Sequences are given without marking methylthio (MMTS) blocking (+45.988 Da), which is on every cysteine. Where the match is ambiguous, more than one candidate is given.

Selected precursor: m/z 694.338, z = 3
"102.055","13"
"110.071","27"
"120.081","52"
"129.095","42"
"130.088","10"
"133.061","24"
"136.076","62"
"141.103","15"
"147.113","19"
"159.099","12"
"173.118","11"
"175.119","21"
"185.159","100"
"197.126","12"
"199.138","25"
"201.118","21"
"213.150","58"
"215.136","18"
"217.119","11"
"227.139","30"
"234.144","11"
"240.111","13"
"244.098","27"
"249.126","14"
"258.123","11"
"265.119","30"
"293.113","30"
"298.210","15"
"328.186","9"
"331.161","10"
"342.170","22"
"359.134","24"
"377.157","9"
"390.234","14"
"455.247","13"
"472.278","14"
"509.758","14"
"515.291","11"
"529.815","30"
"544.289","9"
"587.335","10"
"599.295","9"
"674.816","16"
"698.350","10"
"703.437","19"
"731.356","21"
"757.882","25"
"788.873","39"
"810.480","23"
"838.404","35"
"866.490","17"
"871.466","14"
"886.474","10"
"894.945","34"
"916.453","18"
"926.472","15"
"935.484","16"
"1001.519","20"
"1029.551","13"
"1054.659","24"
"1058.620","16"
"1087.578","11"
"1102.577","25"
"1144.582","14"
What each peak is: imm(Y) = 136.08, y13^2+ = 788.87, y14^2+ = 838.40, y15^2+ = 894.95, b2 = 293.11, a2 = 265.12, y1 = 175.12, y12^2+ = 731.36, y11^2+ = 674.82, y8^2+ = 509.76, imm(E) = 102.06, internal LVD = 328.19
Sequence: YELVDISQDNALREEMR (highly likely, 90%)
Mods: none; Bond coverage: 7 of 16; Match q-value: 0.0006; Protein: SH3 domain-binding glutamic acid-rich-like protein 3 (SH3BGRL3, A0A8V0YLT6); Precursor neutral mass: 2079.992 Da; Order not fixed by the main ion series: Y1-E2, S7-D9, N10-M16

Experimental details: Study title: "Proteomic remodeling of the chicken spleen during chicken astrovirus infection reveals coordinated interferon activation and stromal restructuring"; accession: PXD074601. The sample derives from Gallus gallus. Conditions of this sample: strain: specific-pathogen-free White Leghorn; material: spleen; time: 4 days post-infection. The proteins underwent trypsin digestion. Tandem mass spectra were obtained on Q Exactive.